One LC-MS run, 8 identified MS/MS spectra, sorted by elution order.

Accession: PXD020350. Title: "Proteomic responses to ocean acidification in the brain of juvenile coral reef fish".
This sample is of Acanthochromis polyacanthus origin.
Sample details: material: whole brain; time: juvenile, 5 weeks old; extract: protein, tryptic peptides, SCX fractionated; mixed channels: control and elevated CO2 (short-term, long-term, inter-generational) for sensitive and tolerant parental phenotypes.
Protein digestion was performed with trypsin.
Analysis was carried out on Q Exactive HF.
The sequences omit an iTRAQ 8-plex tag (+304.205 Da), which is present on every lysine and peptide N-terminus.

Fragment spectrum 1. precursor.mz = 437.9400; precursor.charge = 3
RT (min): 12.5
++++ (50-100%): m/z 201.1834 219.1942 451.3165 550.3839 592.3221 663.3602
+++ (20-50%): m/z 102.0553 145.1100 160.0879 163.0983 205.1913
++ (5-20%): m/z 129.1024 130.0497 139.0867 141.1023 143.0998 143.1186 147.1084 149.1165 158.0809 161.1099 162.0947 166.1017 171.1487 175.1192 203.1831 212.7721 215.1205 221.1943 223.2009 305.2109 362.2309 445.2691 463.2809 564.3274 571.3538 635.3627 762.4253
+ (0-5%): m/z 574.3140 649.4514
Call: GTEAVVK (confident, 99%)
Measured neutral mass: 1310.798 Da
Assigned peaks:
- 451.3165: y1
- 550.3839: y2
- 649.4514: y3
- 362.2309: b1
- 463.2809: b2
- 592.3221: b3
- 663.3602: b4
- 762.4253: b5
- 445.2691: b2-H2O
- 574.3140: b3-H2O
- 564.3274: a3
- 635.3627: a4
- 102.0553: imm(E)
- 305.2109: whole tag

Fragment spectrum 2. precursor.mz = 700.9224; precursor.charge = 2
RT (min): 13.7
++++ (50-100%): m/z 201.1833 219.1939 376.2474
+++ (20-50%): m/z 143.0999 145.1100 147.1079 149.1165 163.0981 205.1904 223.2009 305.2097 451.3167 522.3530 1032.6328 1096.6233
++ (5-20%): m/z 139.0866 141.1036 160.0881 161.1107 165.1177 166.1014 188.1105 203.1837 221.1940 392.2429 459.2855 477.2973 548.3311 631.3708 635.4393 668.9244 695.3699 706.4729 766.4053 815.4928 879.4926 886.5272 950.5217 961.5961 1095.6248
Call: ATAM(ox)AIAK (confident, 99%)
Measured neutral mass: 1399.830 Da
Assigned peaks:
- 451.3167: y1
- 522.3530: y2
- 635.4393: y3
- 706.4729: y4
- 376.2474: b1
- 477.2973: b2
- 548.3311: b3
- 695.3699: b4
- 766.4053: b5
- 879.4926: b6
- 950.5217: b7
- 961.5961: y7-CH4SO
- 459.2855: b2-H2O
- 631.3708: b4-CH4SO
- 815.4928: b6-CH4SO
- 886.5272: b7-CH4SO
- 668.9244: parent-CH4SO++
- 305.2097: whole tag

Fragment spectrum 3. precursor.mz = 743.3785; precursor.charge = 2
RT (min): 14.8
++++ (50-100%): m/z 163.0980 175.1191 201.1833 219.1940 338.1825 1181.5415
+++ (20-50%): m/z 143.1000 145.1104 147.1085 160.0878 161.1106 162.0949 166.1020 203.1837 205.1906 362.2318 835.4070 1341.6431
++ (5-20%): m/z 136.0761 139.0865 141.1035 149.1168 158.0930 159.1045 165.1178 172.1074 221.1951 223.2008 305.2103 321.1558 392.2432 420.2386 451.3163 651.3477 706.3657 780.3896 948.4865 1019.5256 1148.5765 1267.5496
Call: GSQEEIAEYR (confident, 99%)
Protein's organism: Acanthochromis polyacanthus; Measured neutral mass: 1484.742 Da
Assigned peaks:
- 175.1191: y1
- 338.1825: y2
- 651.3477: y5
- 780.3896: y6
- 362.2318: b1
- 706.3657: b4
- 835.4070: b5
- 948.4865: b6
- 1019.5256: b7
- 1148.5765: b8
- 158.0930: y1-NH3
- 321.1558: y2-NH3
- 136.0761: imm(Y)
- 305.2103: whole tag

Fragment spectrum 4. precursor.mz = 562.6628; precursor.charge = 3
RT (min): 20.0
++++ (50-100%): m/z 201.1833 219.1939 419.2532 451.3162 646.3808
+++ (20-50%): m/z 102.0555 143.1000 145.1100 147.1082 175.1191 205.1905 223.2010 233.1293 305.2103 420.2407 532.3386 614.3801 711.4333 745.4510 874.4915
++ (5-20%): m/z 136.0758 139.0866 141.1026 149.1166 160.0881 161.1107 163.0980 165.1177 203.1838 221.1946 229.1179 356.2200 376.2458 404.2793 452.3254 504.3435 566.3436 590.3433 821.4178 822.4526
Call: NINVETPYK (confident, 99%)
Protein's organism: Acanthochromis polyacanthus; Measured neutral mass: 1684.967 Da
Assigned peaks:
- 451.3162: y1
- 614.3801: y2
- 711.4333: y3
- 356.2200: y3++
- 419.2532: b1
- 532.3386: b2
- 646.3808: b3
- 745.4510: b4
- 874.4915: b5
- 504.3435: a2
- 229.1179: int VE
- 102.0555: imm(E)
- 136.0758: imm(Y)
- 305.2103: whole tag

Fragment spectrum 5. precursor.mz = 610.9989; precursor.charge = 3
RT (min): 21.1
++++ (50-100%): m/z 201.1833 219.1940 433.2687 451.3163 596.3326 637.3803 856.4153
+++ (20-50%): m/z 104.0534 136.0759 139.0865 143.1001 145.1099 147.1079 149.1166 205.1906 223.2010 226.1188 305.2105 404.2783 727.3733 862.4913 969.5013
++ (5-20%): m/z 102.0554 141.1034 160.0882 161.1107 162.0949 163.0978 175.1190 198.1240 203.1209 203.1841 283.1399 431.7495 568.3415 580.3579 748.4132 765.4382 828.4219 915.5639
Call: QYMELPQGEK (confident, 99%)
Protein's organism: Acanthochromis polyacanthus; Measured neutral mass: 1829.975 Da
Assigned peaks:
- 451.3163: y1
- 580.3579: y2
- 637.3803: y3
- 765.4382: y4
- 862.4913: y5
- 431.7495: y5++
- 433.2687: b1
- 596.3326: b2
- 727.3733: b3
- 856.4153: b4
- 969.5013: b5
- 748.4132: y4-NH3
- 568.3415: a2
- 828.4219: a4
- 198.1240: int PQ-CO
- 226.1188: int PQ
- 283.1399: int PQG
- 102.0554: imm(E)
- 104.0534: imm(M)
- 136.0759: imm(Y)
- 305.2105: whole tag

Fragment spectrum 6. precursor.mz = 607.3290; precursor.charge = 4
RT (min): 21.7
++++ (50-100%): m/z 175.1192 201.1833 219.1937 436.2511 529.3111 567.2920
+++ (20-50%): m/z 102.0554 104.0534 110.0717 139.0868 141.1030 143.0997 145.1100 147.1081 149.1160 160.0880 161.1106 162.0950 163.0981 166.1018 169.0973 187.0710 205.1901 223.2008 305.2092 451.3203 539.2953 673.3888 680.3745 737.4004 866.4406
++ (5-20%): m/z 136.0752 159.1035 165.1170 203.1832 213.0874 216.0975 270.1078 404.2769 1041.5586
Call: MMLGETNPAESKPGSIR (confident, 99%)
Measured neutral mass: 2425.287 Da
Assigned peaks:
- 175.1192: y1
- 529.3111: y5
- 673.3888: y10++
- 436.2511: b1
- 567.2920: b2
- 680.3745: b3
- 737.4004: b4
- 866.4406: b5
- 539.2953: a2
- 102.0554: imm(E)
- 104.0534: imm(M)

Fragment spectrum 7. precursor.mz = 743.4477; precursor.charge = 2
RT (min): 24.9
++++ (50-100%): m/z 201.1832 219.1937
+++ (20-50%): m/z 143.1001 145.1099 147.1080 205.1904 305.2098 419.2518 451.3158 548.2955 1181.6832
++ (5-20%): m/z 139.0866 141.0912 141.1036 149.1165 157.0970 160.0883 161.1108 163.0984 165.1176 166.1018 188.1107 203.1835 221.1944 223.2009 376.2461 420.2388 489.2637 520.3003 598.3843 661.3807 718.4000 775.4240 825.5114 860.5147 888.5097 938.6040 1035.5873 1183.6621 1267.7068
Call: NELGGIFK (confident, 99%)
Protein's organism: Acanthochromis polyacanthus; Measured neutral mass: 1484.881 Da
Assigned peaks:
- 451.3158: y1
- 598.3843: y2
- 825.5114: y5
- 938.6040: y6
- 419.2518: b1
- 548.2955: b2
- 661.3807: b3
- 718.4000: b4
- 775.4240: b5
- 888.5097: b6
- 1035.5873: b7
- 520.3003: a2
- 860.5147: a6
- 305.2098: whole tag

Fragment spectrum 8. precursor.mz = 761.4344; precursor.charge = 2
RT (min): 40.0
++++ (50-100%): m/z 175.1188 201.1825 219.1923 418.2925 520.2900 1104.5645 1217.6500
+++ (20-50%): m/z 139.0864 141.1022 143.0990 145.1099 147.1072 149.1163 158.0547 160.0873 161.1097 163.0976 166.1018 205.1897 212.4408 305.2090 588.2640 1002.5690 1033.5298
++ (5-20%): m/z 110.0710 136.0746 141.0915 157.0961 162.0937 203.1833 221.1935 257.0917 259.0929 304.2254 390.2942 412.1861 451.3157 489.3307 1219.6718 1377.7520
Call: LAGEVLDIMTR (fairly confident, 90%)
Protein's organism: Acanthochromis polyacanthus; Measured neutral mass: 1520.854 Da
Assigned peaks:
- 175.1188: y1
- 520.2900: y4
- 1033.5298: y9
- 1104.5645: y10
- 418.2925: b1
- 489.3307: b2
- 1002.5690: b7
- 390.2942: a1
- 305.2090: whole tag